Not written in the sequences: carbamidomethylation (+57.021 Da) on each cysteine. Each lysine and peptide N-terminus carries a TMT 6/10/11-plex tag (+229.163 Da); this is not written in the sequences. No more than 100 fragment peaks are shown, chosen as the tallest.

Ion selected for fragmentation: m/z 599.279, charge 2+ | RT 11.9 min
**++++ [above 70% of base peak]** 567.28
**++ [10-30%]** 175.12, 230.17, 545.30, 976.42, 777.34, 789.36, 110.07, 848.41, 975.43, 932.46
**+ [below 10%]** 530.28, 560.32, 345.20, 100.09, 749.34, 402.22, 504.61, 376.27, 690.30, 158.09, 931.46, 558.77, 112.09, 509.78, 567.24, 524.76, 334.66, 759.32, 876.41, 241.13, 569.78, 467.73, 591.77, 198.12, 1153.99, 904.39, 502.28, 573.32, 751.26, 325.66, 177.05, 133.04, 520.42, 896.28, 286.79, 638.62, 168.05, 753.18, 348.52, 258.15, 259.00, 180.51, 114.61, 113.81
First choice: DANCSVM(+15.99)R
How sure: very strong
Modifications: oxidation on M7 | Theoretical neutral mass: 1196.5481 Da | Explained intensity: 58% | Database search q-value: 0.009 | From protein: Transportin-3 (TNPO3, Q9Y5L0) | Protein positions: 790-797 | Order taken from the database: A2-N3
Assignments: {"112.09": "imm. R-NH3", "133.04": "imm. C(cam)", "158.09": "y1-NH3", "175.12": "y1", "230.17": "cleaved tag", "258.15": "y2-CH4SO", "345.20": "b1", "502.28": "a3", "530.28": "b3", "567.28": "prec-CH4SO^2", "690.30": "b4", "749.34": "a5", "759.32": "b5-H2O", "777.34": "b5", "789.36": "y7-CH4SO", "848.41": "a6", "876.41": "b6"}

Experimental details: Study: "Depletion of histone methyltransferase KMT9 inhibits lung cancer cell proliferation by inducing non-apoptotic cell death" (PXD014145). Species of origin: Homo sapiens. The sample: strain: A549; material: cells; time: 3 days after transfection; medium: DMEM with 10% fetal calf serum; mixed conditions: siControl and siKMT9alpha knock-down, 4 replicates each. For digestion, trypsin was used. The mass spectrometer used was Q Exactive, with HCD as the fragmentation method.